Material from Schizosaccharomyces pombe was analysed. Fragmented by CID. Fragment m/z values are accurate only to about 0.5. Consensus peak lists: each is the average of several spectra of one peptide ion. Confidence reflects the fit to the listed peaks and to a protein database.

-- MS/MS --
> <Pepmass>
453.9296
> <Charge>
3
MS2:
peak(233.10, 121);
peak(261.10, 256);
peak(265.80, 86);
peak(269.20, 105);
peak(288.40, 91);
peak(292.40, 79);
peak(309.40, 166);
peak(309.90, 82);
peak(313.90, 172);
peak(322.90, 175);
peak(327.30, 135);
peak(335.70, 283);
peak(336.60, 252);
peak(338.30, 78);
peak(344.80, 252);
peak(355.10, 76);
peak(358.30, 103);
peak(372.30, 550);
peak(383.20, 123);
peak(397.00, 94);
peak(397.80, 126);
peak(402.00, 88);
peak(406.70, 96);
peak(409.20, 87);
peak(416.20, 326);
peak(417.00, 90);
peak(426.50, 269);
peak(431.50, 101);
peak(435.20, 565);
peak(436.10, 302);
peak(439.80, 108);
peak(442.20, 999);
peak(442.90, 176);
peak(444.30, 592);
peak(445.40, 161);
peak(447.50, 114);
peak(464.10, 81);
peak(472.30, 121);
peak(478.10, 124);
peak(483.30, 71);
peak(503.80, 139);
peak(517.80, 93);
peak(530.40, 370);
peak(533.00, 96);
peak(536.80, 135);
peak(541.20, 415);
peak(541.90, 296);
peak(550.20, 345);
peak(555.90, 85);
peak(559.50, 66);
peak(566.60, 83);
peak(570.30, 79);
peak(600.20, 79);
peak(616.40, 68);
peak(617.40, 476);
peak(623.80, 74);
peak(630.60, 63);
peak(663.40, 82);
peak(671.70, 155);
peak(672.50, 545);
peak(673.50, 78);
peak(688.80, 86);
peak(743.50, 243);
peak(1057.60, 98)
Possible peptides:
* FLKPSVASNQLR (confidence 0.99)
Modifications: none
Calculated mass: 1358.7670 Da
Intensity explained: 32%
Protein match: Ubiquinone biosynthesis protein coq4, mitochondrial (coq4, O94453)
Position in protein: 24-35
Protein's organism: Schizosaccharomyces pombe
Ion assignments: 288.40 [y2 +LR]; 530.40 [y4 +NQ]; 265.80 [y4(2+)]; 617.40 [y5 +S]; 309.40 [y5(2+)]; 344.80 [y6(2+) +A]; 550.20 [y10(2+)]; 261.10 [b2 +FL]; 672.50 [b6]; 743.50 [b7 +A]; 372.30 [b7(2+)]; 536.80 [b10(2+) +SNQ]; 416.20 [y3 or b8(2+)]; 673.50 [b6+i]